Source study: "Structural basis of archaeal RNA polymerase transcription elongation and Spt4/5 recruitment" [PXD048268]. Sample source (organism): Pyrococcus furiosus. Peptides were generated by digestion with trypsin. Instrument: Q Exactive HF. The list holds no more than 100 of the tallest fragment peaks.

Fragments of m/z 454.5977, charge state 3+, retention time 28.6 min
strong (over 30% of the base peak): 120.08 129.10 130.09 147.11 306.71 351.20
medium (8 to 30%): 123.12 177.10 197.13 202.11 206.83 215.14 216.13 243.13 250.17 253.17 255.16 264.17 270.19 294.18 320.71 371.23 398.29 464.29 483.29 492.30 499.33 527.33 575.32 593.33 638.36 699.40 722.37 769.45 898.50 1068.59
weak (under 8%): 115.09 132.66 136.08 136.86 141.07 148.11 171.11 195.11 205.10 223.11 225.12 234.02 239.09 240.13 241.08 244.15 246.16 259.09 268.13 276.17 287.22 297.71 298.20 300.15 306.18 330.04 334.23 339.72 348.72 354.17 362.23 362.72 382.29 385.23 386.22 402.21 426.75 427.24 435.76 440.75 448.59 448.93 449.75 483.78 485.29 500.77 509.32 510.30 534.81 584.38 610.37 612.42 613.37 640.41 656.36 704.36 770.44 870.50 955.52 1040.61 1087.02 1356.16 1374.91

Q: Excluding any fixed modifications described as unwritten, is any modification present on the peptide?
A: No modification to report.

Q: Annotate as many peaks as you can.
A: 120.08 immonium F, 129.10 y1-H2O, 130.09 y1-NH3, 147.11 y1, 148.11 y1 13C, 171.11 int. LG, 177.10 int. GF-CO, 205.10 int. GF, 215.14 int. EL-CO, 225.12 int. EL-H2O, 241.08 int. EE-H2O, 243.13 int. EL, 253.17 b2-NH3, 255.16 b4-H2O²⁺, 259.09 int. EE, 264.17 b4²⁺, 270.19 b2, 276.17 y2-H2O, 294.18 y2, 300.15 int. ELG, 320.71 b5²⁺, 351.20 y3, 385.23 b6²⁺, 398.29 b3, 440.75 b7-H2O²⁺, 448.59 precursor-H2O³⁺, 448.93 precursor-NH3³⁺, 449.75 b7²⁺, 464.29 y4, 499.33 a4, 509.32 b4-H2O, 510.30 b4-NH3, 527.33 b4, 575.32 y5-H2O, 593.33 y5, 612.42 a5, 640.41 b5, 704.36 y6-H2O, 722.37 y6, 769.45 b6, 870.50 a7, 898.50 b7

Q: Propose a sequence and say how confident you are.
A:
* LRKELEELGFK (prob. 0.99)

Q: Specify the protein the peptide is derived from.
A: DNA-directed RNA polymerase subunit beta (PF1564, Q8U0M3), residues 951 to 961.

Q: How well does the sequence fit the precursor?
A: The theoretical value, m/z 454.5978, yields a relative error of -0.1 ppm.